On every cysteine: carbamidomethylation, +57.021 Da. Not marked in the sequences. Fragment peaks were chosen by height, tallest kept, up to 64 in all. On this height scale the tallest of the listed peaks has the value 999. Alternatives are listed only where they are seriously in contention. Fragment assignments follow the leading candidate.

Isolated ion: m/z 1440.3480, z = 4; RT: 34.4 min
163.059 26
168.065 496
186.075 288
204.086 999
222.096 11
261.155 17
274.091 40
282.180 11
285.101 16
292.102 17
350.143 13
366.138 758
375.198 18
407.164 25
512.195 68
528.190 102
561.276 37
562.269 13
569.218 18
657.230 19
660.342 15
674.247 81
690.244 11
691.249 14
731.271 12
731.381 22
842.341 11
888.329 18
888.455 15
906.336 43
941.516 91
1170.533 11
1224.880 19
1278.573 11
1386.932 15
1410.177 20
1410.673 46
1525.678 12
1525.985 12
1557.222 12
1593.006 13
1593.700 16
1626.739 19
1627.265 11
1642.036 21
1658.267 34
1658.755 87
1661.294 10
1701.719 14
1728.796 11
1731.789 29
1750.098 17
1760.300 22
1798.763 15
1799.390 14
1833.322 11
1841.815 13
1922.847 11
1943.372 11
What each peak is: no ion series assigned
ID: unassigned
Neutral mass: 5757.363 Da

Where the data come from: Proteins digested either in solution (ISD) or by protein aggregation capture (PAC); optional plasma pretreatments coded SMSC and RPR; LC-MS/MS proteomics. Digestion: trypsin. Method used for fragmentation: HCD.